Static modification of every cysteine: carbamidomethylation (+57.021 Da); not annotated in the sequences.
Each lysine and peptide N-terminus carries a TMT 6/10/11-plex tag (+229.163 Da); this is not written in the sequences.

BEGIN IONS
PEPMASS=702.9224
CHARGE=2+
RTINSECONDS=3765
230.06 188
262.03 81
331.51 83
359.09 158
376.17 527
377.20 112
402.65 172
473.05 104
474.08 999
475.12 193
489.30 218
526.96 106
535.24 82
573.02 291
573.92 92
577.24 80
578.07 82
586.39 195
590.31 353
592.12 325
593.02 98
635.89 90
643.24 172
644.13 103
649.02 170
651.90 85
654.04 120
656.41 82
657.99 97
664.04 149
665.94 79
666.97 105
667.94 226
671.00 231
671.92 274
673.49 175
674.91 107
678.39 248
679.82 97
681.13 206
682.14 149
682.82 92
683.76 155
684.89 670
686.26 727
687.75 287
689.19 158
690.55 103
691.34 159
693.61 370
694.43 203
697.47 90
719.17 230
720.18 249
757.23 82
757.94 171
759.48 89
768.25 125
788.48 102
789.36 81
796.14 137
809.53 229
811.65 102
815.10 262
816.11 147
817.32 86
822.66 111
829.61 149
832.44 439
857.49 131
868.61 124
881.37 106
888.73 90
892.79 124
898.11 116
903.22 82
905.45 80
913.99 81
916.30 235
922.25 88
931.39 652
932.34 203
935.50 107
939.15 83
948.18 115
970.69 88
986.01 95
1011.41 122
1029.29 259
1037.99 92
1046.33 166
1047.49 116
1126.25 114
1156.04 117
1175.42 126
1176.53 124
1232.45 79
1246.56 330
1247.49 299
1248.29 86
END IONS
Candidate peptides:
1. EDVIETIK | 99%
Modifications: only the fixed ones; Elemental formula: C57[13C]8H111N11[15N]2O20; Theoretical neutral mass: 1403.8277 Da; Share of listed intensity explained: 35%; Protein's organism: Homo sapiens
Annotated peaks: b1 at 359.09 | y1 at 376.17 | y1 iso1 at 377.20 | b2 at 474.08 | b2 iso1 at 475.12 | y2 at 489.30 | b3 at 573.02 | b3 iso1 at 573.92 | y3 at 590.31 | b4 at 686.26 | precursor-H2O²⁺ at 693.61 | y4 at 719.17 | y5 at 832.44 | b6 at 916.30 | y6 at 931.39 | y6 iso1 at 932.34 | b7-H2O at 1011.41 | y7 at 1046.33 | y7 iso1 at 1047.49

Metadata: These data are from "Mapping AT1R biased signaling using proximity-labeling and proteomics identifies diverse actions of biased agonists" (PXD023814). The sample was taken from Homo sapiens. Conditions of this sample: material: cells (streptavidin-enriched proximity-labeled proteins); genotype: doxycycline-inducible AT1R-APEX overexpression; extract: biotin-streptavidin enrichment; method: TMT multiplexed labeling, Orbitrap. Cleavage enzyme: trypsin. Note that fragmentation was by CID. Low-resolution MS/MS; allow 0.5 m/z on fragment masses.